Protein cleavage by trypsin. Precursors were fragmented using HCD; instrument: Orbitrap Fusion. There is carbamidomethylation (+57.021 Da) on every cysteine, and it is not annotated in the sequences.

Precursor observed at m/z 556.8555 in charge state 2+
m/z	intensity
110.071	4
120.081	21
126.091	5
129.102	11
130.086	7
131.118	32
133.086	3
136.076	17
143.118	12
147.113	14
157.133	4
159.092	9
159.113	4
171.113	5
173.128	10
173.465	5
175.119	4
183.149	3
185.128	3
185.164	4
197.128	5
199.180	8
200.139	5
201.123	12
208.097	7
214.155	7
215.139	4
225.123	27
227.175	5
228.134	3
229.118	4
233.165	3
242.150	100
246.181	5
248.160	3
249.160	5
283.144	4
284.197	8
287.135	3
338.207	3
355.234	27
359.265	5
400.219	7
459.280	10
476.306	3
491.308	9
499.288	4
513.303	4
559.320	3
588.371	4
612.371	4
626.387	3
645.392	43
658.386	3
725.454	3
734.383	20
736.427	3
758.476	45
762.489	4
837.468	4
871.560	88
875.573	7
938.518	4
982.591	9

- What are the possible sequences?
  #1 LQLIGTQLVK (prob. 0.99)

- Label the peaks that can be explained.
  m/z 129.102: y1-H2O
m/z 130.086: y1-NH3
m/z 143.118: internal-IG-CO
m/z 147.113: y1
m/z 171.113: internal-IG
m/z 199.180: internal-LI-CO
m/z 214.155: a2
m/z 225.123: b2-NH3
m/z 227.175: internal-LI
m/z 242.150: b2
m/z 246.181: y2
m/z 284.197: internal-LIG
m/z 287.135: internal-GTQ
m/z 338.207: b3-NH3
m/z 355.234: b3
m/z 359.265: y3
m/z 400.219: internal-IGTQ
m/z 491.308: y9-H2O^2
m/z 588.371: y5
m/z 626.387: b6
m/z 645.392: y6
m/z 758.476: y7
m/z 871.560: y8
m/z 982.591: y9-NH3